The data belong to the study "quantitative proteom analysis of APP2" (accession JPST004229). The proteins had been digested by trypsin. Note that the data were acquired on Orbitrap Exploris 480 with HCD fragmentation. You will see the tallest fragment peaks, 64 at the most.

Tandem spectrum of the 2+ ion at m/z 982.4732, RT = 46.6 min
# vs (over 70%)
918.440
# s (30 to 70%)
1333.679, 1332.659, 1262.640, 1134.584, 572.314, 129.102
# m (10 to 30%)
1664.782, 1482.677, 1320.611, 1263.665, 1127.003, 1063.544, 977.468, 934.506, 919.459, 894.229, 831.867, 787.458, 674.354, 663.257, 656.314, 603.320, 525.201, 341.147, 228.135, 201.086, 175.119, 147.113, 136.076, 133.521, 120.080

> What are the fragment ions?
175.119 y1
603.320 y5
674.354 y6
934.506 y8
1063.544 y9
1134.584 y10
1262.640 y12
1333.679 y13
1664.782 y16
201.086 b2
120.080 Imm-F

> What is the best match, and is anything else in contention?
EAVDDTAGAAEFIASNNLR [confident, 99%]

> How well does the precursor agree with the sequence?
Calculation gives m/z 982.4714, hence an error of +1.8 ppm.

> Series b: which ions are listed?
b2.

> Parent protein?
Arogenate dehydratase/prephenate dehydratase 6, chloroplastic (ADT6, Q9SGD6), residues 238 to 256.

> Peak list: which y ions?
y1, y5, y6, y8, y9, y10, y12, y13 and y16.